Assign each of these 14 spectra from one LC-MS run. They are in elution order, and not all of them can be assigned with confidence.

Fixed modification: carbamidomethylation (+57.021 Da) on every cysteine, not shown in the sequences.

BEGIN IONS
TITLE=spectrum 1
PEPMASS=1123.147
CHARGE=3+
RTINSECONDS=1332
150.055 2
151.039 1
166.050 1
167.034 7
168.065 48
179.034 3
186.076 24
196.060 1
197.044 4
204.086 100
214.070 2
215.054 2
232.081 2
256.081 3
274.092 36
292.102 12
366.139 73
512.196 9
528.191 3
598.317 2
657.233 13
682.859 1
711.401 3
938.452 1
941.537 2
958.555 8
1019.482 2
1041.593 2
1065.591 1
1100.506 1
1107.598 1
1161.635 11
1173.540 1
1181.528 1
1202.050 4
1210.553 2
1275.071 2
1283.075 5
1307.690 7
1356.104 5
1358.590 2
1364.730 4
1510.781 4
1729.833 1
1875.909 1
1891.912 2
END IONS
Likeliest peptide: TPLTANITK, glycosylated (about 2409 Da of glycan, composition uncertain), 0.90
Fragment annotation:
ion	m/z
oxonium HexNAc-2H2O	168.065
oxonium HexNAc-H2O	186.076
oxonium HexNAc	204.086
oxonium NeuAc-H2O	274.092
oxonium NeuAc	292.102
oxonium HexHexNAc	366.139
oxonium HexHexNAcFuc	512.196
oxonium Hex2HexNAc	528.191
b6	598.317
oxonium HexHexNAcNeuAc	657.233
Y2(2+)	682.859
b7	711.401
Y0	958.555
Y1	1161.635
Y1+Fuc	1307.690
Y2	1364.730
Y2+Fuc	1510.781

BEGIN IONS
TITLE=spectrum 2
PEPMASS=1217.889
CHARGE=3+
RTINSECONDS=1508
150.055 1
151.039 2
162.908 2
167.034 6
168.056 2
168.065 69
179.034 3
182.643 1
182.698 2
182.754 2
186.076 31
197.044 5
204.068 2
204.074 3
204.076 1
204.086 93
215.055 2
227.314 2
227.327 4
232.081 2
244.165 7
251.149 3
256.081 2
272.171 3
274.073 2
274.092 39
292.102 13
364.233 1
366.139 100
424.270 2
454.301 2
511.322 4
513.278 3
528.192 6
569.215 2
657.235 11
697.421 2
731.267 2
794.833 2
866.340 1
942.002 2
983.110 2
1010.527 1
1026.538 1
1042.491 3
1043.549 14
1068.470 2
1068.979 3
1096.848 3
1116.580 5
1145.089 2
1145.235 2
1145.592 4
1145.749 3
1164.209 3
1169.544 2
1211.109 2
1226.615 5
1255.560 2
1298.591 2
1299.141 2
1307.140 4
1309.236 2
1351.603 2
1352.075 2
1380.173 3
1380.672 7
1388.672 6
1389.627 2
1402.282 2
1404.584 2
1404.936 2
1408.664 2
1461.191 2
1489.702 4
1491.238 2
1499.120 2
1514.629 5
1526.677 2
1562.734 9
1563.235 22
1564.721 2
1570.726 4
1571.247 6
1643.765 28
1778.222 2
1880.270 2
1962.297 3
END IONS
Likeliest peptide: LHINHNNLTESVGPLPK plus an N-glycan near 1769 Da; its composition is open, 0.90
Fragment annotation:
ion	m/z
oxonium HexNAc-2H2O	168.065
oxonium HexNAc-H2O	186.076
oxonium HexNAc	204.086
y2	244.165
b2	251.149
b3	364.233
oxonium HexHexNAc	366.139
y4	454.301
y5	511.322
oxonium Hex2HexNAc	528.192
y7	697.421
Y0(2+)	942.002
Y1(2+)	1043.549
Y1+Fuc(2+)	1116.580
Y2(2+)	1145.089
Y2(2+) isotope	1145.592
Y4(2+)	1307.140

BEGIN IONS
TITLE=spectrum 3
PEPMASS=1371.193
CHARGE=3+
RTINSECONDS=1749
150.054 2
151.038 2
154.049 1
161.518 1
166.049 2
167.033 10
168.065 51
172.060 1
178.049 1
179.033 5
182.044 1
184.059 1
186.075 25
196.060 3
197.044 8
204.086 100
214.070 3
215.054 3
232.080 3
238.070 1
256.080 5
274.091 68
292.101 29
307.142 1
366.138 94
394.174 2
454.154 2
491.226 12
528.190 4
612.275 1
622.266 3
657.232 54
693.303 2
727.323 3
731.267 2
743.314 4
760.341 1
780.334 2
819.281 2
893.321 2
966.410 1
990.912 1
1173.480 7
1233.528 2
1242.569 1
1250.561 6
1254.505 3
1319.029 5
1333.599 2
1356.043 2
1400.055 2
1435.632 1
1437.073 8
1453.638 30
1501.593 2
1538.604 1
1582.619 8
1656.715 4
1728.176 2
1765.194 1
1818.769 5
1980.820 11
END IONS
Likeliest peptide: LGN(HexNAc5Hex6NeuAc3)WSAMPSCK, 0.90
Intensity explained: 82%; Bond coverage: 7 of 10; Order not fixed by the main ion series: L1-N3, C10-K11
Fragment annotation:
ion	m/z
oxonium HexNAc-2H2O	168.065
oxonium HexNAc-H2O	186.075
oxonium HexNAc	204.086
oxonium NeuAc-H2O	274.091
oxonium NeuAc	292.101
y2	307.142
oxonium HexHexNAc	366.138
y3	394.174
y4	491.226
oxonium Hex2HexNAc	528.190
b6-NH3	612.275
y5	622.266
oxonium HexHexNAcNeuAc	657.232
y6	693.303
Y1(2+)	727.323
b7-NH3	743.314
b7	760.341
y7	780.334
y8	966.410
Y4(2+)	990.912
Y0	1250.561
Y1	1453.638
Y2	1656.715
Y3	1818.769
Y4	1980.820

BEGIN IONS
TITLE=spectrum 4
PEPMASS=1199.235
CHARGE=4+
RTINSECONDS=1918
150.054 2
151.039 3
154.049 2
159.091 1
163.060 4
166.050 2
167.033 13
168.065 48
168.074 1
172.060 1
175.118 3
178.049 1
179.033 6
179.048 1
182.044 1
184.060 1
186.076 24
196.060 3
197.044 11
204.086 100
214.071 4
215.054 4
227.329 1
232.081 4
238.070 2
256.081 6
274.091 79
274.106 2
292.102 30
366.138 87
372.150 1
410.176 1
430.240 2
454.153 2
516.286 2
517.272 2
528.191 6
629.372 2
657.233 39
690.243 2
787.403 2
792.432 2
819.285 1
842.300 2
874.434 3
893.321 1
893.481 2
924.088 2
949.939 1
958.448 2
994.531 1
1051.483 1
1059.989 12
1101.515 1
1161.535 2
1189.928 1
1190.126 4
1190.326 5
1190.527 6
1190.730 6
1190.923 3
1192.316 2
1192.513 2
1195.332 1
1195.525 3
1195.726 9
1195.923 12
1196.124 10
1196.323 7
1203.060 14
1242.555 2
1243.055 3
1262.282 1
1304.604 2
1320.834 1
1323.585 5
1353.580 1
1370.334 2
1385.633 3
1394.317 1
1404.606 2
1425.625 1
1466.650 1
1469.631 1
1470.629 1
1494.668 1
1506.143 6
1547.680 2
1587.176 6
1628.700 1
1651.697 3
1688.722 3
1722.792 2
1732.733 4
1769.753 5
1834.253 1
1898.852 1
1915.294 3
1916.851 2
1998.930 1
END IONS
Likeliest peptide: QDQCIYNTTYLNVQR with an N-glycan of about 2878 Da, composition not settled, 0.90
Fragment annotation:
ion	m/z
oxonium HexNAc-2H2O	168.065
y1	175.118
oxonium HexNAc-H2O	186.076
oxonium HexNAc	204.086
oxonium NeuAc-H2O	274.091
oxonium NeuAc	292.102
oxonium HexHexNAc	366.138
b3	372.150
y4	516.286
oxonium Hex2HexNAc	528.191
y5	629.372
oxonium HexHexNAcNeuAc	657.233
y6	792.432
y7	893.481
Y0(2+)	958.448
y8	994.531
Y1(2+)	1059.989
Y2(2+)	1161.535
Y3(2+)	1242.555
Y3(2+) isotope	1243.055
Y4(2+)	1323.585
Y5(2+)	1404.606

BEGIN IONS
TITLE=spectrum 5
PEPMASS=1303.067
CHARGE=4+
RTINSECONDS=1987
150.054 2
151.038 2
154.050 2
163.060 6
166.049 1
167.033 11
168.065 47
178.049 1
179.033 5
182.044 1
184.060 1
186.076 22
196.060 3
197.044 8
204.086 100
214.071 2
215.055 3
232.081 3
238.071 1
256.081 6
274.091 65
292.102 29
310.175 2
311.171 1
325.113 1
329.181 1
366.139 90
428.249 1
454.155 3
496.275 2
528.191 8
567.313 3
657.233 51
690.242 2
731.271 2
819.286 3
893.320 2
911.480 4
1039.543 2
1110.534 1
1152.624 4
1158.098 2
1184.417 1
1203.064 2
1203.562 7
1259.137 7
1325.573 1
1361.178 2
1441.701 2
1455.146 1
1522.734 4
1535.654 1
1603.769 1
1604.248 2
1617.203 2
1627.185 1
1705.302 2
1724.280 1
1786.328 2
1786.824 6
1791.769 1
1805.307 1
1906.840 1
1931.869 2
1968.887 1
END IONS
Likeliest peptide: VTQVYAENGTVLQGSTVASVYK plus an N-glycan near 2895 Da; its composition is open, 0.90
Fragment annotation:
ion	m/z
oxonium HexNAc-2H2O	168.065
oxonium HexNAc-H2O	186.076
oxonium HexNAc	204.086
oxonium NeuAc-H2O	274.091
oxonium NeuAc	292.102
y2	310.175
b3-H2O	311.171
b3	329.181
oxonium HexHexNAc	366.139
b4	428.249
y4	496.275
oxonium Hex2HexNAc	528.191
y5	567.313
oxonium HexHexNAcNeuAc	657.233
y9	911.480
y10	1039.543
y11	1152.624
Y1(2+)	1259.137
Y3(2+)	1441.701
Y4(2+)	1522.734
Y5(2+)	1603.769

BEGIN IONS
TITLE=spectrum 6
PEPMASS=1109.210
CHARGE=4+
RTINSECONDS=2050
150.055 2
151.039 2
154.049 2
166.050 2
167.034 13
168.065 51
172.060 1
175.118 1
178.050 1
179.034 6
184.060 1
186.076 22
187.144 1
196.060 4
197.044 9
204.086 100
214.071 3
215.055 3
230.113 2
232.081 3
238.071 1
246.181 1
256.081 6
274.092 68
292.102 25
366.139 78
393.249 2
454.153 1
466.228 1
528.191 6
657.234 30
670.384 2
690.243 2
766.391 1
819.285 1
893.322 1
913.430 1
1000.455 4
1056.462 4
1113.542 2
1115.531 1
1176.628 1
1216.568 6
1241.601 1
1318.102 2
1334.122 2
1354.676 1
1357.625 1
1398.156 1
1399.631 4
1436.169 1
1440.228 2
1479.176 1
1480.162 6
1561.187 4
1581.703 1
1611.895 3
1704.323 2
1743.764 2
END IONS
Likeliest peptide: TLN(HexNAc4Hex5NeuAc2)QSSDELQLSM(ox)GNAMFVK, 0.90
Intensity explained: 81%; Bond coverage: 8 of 19; Order not fixed by the main ion series: T1-E8, G14-M17, V19-K20
Fragment annotation:
ion	m/z
oxonium HexNAc-2H2O	168.065
oxonium HexNAc-H2O	186.076
a2	187.144
oxonium HexNAc	204.086
y2	246.181
oxonium NeuAc-H2O	274.092
oxonium NeuAc	292.102
oxonium HexHexNAc	366.139
y3	393.249
oxonium Hex2HexNAc	528.191
oxonium HexHexNAcNeuAc	657.234
y7	766.391
y8	913.430
y9	1000.455
y10	1113.542
Y1(2+)	1216.568
y11	1241.601
Y2(2+)	1318.102
y12	1354.676
Y4(2+)	1480.162
Y5(2+)	1561.187

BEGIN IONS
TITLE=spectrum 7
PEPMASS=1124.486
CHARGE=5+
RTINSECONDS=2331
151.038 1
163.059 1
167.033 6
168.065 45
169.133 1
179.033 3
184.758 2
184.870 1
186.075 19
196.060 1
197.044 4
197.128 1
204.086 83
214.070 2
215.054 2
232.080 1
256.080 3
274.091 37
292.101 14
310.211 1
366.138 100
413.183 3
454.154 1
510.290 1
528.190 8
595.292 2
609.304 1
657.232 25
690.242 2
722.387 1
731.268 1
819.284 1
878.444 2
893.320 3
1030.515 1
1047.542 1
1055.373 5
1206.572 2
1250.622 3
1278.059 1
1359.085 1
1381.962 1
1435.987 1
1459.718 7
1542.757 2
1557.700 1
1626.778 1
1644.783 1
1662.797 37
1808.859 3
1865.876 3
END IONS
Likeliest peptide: none found

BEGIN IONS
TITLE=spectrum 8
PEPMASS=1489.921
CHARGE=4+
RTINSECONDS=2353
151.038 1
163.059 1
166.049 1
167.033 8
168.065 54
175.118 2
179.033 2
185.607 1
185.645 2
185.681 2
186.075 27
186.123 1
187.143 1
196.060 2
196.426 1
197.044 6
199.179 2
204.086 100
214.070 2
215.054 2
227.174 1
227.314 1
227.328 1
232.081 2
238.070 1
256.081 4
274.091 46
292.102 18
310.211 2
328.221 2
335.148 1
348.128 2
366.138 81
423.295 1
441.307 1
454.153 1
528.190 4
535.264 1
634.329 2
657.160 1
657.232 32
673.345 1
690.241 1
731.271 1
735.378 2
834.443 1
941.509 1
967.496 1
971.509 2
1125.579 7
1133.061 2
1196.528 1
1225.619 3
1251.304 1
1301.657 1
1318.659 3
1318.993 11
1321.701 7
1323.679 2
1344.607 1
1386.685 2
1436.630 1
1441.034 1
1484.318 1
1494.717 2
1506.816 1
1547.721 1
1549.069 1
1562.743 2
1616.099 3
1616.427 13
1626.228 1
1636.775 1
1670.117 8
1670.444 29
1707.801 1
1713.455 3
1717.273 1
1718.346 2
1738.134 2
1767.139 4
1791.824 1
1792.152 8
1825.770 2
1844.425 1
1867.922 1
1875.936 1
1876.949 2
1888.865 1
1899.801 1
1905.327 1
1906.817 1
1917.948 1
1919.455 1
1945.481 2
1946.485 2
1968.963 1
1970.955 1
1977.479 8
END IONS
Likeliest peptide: IITILEEEM(ox)N(HexNAc4Hex5NeuAc2)VSVCGLYTYGKPVPGHVTVSICR picked at isotope +1, 0.90
Intensity explained: 72%; Bond coverage: 16 of 32; Order not fixed by the main ion series: L5-E8, M9-V11, S12-L16, Y17-Y19, G20-K21, P22-V23, P24-G25, S30-I31
Fragment annotation:
ion	m/z
oxonium HexNAc-2H2O	168.065
y1	175.118
oxonium HexNAc-H2O	186.075
int. GK	186.123
a2	199.179
oxonium HexNAc	204.086
b2	227.174
oxonium NeuAc-H2O	274.091
oxonium NeuAc	292.102
b3-H2O	310.211
b3	328.221
y2	335.148
oxonium HexHexNAc	366.138
b4-H2O	423.295
b4	441.307
oxonium Hex2HexNAc	528.190
y4	535.264
y5	634.329
oxonium HexHexNAcNeuAc	657.232
y6	735.378
y7	834.443
b8	941.509
y17(2+)	967.496
y8	971.509
y10	1125.579
y22(2+)	1225.619
b11	1301.657
Y1(3+)	1318.659
Y1(3+) isotope	1318.993
y12	1321.701
y14	1506.816
Y0(2+)	1875.936
Y1(2+)	1977.479

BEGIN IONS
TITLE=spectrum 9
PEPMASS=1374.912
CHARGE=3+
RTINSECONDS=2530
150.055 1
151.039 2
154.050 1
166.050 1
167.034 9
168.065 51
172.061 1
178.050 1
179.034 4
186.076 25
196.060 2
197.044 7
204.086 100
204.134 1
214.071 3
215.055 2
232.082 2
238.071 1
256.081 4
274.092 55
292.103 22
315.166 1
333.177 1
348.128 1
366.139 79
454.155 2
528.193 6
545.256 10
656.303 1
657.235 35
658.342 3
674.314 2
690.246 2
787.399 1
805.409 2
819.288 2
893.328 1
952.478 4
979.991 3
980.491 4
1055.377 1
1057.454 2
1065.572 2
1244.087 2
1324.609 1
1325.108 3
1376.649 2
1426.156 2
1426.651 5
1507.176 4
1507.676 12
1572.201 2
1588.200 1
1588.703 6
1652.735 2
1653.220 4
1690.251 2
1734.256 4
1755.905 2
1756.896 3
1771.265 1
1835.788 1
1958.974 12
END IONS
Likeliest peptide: YLGN(HexNAc4Hex6NeuAc2)ATAIFFLPDEGK, 0.90
Intensity explained: 80%; Bond coverage: 6 of 15; Order not fixed by the main ion series: Y1-I8, P12-D13, G15-K16
Fragment annotation:
ion	m/z
oxonium HexNAc-2H2O	168.065
oxonium HexNAc-H2O	186.076
oxonium HexNAc	204.086
y2	204.134
oxonium NeuAc-H2O	274.092
oxonium NeuAc	292.103
y3-H2O	315.166
y3	333.177
oxonium HexHexNAc	366.139
oxonium Hex2HexNAc	528.193
y5	545.256
oxonium HexHexNAcNeuAc	657.235
y6	658.342
b7-NH3	674.314
b8-NH3	787.399
y7	805.409
y8	952.478
Y1(2+)	979.991
Y1(2+) isotope	980.491
Y5(2+)	1324.609
Y5(2+) isotope	1325.108
Y0	1755.905
Y0 isotope	1756.896
Y1	1958.974

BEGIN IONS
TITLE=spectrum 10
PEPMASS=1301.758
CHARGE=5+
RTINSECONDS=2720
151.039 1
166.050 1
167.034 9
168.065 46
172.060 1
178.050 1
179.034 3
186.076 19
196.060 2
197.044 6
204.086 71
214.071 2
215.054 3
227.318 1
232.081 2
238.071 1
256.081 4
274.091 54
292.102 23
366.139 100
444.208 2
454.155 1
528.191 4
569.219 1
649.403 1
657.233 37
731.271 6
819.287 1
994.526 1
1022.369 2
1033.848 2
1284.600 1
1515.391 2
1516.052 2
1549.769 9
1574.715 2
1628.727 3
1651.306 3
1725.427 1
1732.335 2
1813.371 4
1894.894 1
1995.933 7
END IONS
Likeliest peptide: no peptide assigned

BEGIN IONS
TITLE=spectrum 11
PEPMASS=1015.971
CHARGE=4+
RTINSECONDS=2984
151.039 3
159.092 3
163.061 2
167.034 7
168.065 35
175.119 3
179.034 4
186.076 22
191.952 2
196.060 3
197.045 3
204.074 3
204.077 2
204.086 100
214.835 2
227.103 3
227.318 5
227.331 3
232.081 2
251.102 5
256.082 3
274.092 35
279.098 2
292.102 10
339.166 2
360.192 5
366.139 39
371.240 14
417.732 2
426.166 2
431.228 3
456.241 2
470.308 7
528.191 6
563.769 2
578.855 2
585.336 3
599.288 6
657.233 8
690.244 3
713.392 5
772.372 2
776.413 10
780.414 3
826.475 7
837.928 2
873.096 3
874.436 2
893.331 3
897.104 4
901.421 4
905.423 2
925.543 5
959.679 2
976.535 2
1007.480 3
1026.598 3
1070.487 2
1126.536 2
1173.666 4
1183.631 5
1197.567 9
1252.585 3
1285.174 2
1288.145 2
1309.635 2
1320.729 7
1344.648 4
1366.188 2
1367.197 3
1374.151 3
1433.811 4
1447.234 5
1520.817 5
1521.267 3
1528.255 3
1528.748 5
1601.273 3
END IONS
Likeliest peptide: VSNQTLSLFFTVLQDVPVR with an N-glycan of about 1898 Da, composition not settled, 0.90
Fragment annotation:
ion	m/z
oxonium HexNAc-2H2O	168.065
y1	175.119
oxonium HexNAc-H2O	186.076
oxonium HexNAc	204.086
oxonium NeuAc-H2O	274.092
oxonium NeuAc	292.102
oxonium HexHexNAc	366.139
y3	371.240
int. VLQD	456.241
y4	470.308
oxonium Hex2HexNAc	528.191
y5	585.336
oxonium HexHexNAcNeuAc	657.233
y6	713.392
y7	826.475
y8	925.543
y9	1026.598
y10	1173.666
Y1(2+)	1183.631
Y2(2+)	1285.174
y11	1320.729
Y3(2+)	1366.188
y12	1433.811
Y4(2+)	1447.234
Y5(2+)	1528.255
Y5(2+) isotope	1528.748

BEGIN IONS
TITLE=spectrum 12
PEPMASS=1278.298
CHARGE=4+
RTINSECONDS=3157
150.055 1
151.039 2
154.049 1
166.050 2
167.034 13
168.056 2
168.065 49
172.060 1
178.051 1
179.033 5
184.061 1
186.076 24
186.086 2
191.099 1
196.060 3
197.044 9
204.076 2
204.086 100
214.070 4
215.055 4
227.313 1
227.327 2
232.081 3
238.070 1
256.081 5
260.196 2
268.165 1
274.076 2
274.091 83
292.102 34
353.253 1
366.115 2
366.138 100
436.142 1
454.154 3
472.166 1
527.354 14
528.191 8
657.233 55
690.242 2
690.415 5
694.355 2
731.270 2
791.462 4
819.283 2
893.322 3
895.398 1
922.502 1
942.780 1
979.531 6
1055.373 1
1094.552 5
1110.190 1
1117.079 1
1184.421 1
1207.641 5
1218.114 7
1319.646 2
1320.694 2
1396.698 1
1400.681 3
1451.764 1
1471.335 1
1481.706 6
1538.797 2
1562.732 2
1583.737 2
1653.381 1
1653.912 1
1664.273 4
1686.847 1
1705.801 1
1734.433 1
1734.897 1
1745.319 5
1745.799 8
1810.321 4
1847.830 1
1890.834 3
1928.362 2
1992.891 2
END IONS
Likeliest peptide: AFITNFSMIIDGMTYPGIIK, glycosylated (about 2878 Da of glycan, composition uncertain), 0.90
Fragment annotation:
ion	m/z
oxonium HexNAc-2H2O	168.065
oxonium HexNAc-H2O	186.076
oxonium HexNAc	204.086
y2	260.196
int. PGI	268.165
oxonium NeuAc-H2O	274.091
oxonium NeuAc	292.102
oxonium HexHexNAc	366.138
y5	527.354
oxonium Hex2HexNAc	528.191
oxonium HexHexNAcNeuAc	657.233
y6	690.415
b6	694.355
y7	791.462
b8-NH3	895.398
y8	922.502
y9	979.531
y10	1094.552
y11	1207.641
Y1(2+)	1218.114
Y2(2+)	1319.646
Y3(2+)	1400.681
y13	1451.764
Y4(2+)	1481.706
y14	1538.797
Y5(2+)	1562.732
b15	1705.801

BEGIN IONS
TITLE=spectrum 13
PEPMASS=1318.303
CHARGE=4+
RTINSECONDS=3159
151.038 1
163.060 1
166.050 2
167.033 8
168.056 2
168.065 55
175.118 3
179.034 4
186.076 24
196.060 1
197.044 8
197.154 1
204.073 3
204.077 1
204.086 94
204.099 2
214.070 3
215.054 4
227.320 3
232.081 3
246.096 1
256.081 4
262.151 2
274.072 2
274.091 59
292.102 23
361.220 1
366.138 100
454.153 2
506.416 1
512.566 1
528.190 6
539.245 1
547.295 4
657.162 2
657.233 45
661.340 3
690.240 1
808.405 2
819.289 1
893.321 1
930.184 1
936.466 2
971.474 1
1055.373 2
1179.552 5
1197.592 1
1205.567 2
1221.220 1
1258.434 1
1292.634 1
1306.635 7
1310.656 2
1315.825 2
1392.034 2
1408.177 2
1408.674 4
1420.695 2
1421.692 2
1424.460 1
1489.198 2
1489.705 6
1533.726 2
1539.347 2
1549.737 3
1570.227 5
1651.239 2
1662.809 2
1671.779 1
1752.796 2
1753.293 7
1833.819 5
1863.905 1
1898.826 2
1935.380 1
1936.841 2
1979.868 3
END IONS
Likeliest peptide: MLN(HexNAc5Hex6NeuAc3)TSSLLEQLNEQFNWVSR, 0.90
Intensity explained: 81%; Bond coverage: 12 of 19; Order not fixed by the main ion series: M1-L7, N12-E13
Fragment annotation:
ion	m/z
oxonium HexNAc-2H2O	168.065
y1	175.118
oxonium HexNAc-H2O	186.076
oxonium HexNAc	204.086
y2	262.151
oxonium NeuAc-H2O	274.091
oxonium NeuAc	292.102
y3	361.220
oxonium HexHexNAc	366.138
oxonium Hex2HexNAc	528.190
y4	547.295
oxonium HexHexNAcNeuAc	657.233
y5	661.340
y6	808.405
y7	936.466
b9-H2O	971.474
y9	1179.552
y10	1292.634
Y1(2+)	1306.635
Y2(2+)	1408.177
Y2(2+) isotope	1408.674
y11	1420.695
y11 isotope	1421.692
Y3(2+)	1489.198
Y3(2+) isotope	1489.705
y12	1549.737
Y4(2+)	1570.227
Y5(2+)	1651.239
y13	1662.809

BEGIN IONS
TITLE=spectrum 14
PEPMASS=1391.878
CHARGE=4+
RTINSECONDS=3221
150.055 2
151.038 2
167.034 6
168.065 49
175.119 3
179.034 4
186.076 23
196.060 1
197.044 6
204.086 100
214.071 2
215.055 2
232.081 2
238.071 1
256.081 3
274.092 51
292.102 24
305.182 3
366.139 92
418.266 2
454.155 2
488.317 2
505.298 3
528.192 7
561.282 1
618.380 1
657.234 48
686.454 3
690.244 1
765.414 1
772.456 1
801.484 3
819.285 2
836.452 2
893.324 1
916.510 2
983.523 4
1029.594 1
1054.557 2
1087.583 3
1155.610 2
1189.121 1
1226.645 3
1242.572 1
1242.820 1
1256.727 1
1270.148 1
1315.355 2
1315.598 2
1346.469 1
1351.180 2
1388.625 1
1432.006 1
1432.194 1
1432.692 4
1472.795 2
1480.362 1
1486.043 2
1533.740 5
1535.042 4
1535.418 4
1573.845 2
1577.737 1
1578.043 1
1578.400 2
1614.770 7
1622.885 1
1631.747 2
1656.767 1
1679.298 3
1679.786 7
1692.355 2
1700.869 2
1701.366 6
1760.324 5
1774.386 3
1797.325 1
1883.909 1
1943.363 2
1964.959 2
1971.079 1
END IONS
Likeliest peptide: unassigned

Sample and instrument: Conditions of this sample: material: plasma. The proteins had been digested by trypsin. Peptides were fragmented with HCD.